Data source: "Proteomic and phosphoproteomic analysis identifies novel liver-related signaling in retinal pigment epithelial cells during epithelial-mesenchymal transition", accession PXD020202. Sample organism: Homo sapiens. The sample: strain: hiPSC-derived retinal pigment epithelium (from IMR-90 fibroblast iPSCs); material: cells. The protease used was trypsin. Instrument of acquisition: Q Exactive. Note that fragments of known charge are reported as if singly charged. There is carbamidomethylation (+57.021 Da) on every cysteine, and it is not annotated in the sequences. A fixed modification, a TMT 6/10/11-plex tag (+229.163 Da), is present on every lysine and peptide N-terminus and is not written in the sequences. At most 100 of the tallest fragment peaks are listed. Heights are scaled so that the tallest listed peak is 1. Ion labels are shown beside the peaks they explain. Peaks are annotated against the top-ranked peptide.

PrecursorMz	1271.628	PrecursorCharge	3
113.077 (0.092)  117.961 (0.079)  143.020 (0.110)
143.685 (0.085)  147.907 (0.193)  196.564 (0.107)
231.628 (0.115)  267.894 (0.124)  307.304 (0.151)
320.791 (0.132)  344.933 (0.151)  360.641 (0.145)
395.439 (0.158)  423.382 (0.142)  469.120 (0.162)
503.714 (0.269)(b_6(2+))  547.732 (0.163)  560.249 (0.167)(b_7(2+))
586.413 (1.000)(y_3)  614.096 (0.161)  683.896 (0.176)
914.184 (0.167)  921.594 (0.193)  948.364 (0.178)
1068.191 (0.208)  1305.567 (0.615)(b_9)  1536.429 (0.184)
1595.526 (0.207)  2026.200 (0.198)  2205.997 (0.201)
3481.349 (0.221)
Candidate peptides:
1. MYHDDDLADLVFPSSATADTSIFAGQNDPLK (possible, 60%)
Measured neutral mass: 3811.862 Da